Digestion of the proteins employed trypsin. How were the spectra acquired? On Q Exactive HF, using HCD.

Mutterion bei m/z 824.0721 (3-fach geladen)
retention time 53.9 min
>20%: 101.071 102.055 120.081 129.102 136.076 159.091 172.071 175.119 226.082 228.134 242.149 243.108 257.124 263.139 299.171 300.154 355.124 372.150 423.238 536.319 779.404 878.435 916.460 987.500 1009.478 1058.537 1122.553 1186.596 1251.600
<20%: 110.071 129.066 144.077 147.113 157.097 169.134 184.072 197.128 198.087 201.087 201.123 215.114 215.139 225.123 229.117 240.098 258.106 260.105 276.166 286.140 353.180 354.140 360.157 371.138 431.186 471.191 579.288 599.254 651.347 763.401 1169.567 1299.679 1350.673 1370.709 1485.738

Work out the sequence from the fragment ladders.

Precursor at m/z 824.0721 and 3+, hence neutral mass 2469.194 Da.

From the C-terminus, the y series, with water plus one proton (19.018) as its origin:
y1 175.119: +156.101 = R
y2 276.166: +101.047 = T
y3 423.238: +147.072 = F
y4 536.319: +113.081 = L/I
y5 651.347: +115.028 = D
y6 779.404: +128.057 = Q
y7 916.460: +137.056 = H
y8 987.500: +71.040 = A
y9 1058.537: +71.037 = A
y10 1186.596: +128.059 = Q
y11 1299.679: +113.083 = L/I
y12 1370.709: +71.030 = A
y13 1485.738: +115.029 = D
Remaining mass between the last y ion and MH+: 984.46 = an unresolved gap

Reading the b ions from the N-terminus, with a proton (1.007) as the start:
b2 172.071: +171.064 = a gap, perhaps G + N
b3 243.108: +71.037 = A
b4 372.150: +129.042 = E

b 372.150 plus y 1485.738 differs from the neutral mass plus two protons by 613.32 = an unresolved gap

Putting the steps together: <gap 171.064>AE<gap 613.32>DALQAAHQDLFTR. This is not a full sequence. L = Leu or Ile.

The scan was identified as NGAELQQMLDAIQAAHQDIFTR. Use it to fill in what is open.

171.064 = NG (calculated 171.064)
613.32 = LQQML (calculated 613.326)
Peptide mass: 2469.207 Da (calculated).

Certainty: fairly high
What each peak is:
175.119,y1
276.166,y2
423.238,y3
536.319,y4
651.347,y5
779.404,y6
916.460,y7
987.500,y8
1058.537,y9
1186.596,y10
1299.679,y11
1370.709,y12
1485.738,y13
172.071,b2
243.108,b3
372.150,b4
1169.567,y10-NH3
226.082,b3-NH3
354.140,b4-H2O
355.124,b4-NH3
144.077,a2
215.114,a3
129.066,internal GA
201.087,internal AE
201.123,internal LD-CO
229.117,internal LD
240.098,internal GAE-H2O
242.149,internal LQ
257.124,internal QQ
258.106,internal GAE
260.105,internal QM
300.154,internal LDA
360.157,internal MLD
101.071,Q immonium
102.055,E immonium
110.071,H immonium
120.081,F immonium